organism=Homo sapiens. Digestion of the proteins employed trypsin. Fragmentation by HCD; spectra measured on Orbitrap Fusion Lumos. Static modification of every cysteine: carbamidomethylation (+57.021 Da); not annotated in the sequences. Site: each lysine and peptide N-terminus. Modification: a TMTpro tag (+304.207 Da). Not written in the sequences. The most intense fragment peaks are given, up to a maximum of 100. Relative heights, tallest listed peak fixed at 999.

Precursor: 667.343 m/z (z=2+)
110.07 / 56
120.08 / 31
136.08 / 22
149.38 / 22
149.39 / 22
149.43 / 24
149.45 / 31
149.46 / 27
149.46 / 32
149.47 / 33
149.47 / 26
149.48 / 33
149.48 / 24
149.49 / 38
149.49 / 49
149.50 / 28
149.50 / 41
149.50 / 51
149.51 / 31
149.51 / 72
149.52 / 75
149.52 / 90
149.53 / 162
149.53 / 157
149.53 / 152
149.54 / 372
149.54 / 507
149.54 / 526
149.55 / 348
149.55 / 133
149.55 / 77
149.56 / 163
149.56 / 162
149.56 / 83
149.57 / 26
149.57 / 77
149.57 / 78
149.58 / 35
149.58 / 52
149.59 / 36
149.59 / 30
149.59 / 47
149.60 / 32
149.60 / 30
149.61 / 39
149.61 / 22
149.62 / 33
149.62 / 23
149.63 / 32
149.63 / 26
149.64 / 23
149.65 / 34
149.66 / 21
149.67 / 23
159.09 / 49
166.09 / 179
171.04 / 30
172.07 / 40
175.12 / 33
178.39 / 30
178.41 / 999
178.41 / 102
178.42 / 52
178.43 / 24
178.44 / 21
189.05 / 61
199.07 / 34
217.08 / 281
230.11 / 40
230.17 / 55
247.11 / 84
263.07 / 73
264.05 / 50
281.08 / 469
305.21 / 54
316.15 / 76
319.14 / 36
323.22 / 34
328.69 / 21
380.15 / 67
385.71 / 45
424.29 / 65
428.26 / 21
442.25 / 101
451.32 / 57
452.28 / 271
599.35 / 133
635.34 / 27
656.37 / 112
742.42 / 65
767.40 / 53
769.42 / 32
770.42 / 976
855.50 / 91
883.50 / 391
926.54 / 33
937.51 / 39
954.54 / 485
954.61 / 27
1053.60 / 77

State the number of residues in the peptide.
9 residues in total.

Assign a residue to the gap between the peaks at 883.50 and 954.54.
A gap of 71.04 fits alanine (A), residue mass 71.04.

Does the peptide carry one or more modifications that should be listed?
Yes. Modification list: oxidation on M8.

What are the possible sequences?
FFGNLAVM[Oxidation]D (confidence 99%)

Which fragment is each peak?
120.08 [immonium F], 217.08 [y2-CH4SO], 263.07 [y2-H2O], 281.08 [y2], 305.21 [intact tag], 316.15 [y3-CH4SO], 319.14 [int FGN], 380.15 [y3], 424.29 [a1], 452.28 [b1], 599.35 [b2], 635.34 [precursor-CH4SO++], 656.37 [b3], 742.42 [a4], 770.42 [b4], 855.50 [a5], 883.50 [b5], 926.54 [a6], 937.51 [b6-NH3], 954.54 [b6], 1053.60 [b7]

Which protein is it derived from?
26S proteasome non-ATPase regulatory subunit 5 (PSMD5, Q16401), residues 276 to 284.